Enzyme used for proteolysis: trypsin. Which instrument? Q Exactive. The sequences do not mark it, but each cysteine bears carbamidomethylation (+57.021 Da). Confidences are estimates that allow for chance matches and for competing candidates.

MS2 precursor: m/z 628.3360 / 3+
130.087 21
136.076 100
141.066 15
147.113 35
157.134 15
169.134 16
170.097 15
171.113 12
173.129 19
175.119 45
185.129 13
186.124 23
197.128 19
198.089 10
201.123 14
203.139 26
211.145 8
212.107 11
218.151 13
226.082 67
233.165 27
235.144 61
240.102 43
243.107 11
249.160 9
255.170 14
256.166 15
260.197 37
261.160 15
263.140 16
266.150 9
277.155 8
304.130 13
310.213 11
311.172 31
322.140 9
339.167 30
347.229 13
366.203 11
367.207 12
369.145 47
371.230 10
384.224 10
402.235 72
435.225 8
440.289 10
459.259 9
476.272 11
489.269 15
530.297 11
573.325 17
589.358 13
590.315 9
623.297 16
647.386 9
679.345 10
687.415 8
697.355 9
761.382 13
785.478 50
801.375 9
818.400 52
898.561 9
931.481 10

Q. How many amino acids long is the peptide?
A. 19 residues.

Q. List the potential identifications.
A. {"YVASYLLAALGGNTSPSAK": "99%"}

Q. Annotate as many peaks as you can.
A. 130.087 y1-NH3, 136.076 Y immonium, 147.113 y1, 201.123 y2-NH3, 218.151 y2, 235.144 a2, 256.166 int LAA, 263.140 b2, 304.130 int ASY-H2O, 322.140 int ASY, 384.224 y4-H2O, 402.235 y4, 435.225 int ASYL, 489.269 y5, 590.315 y6, 679.345 b6-H2O, 697.355 b6, 761.382 y8, 801.375 y9-NH3, 818.400 y9, 931.481 y10

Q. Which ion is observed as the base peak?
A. m/z 136.076: Y immonium, the immonium ion of tyrosine.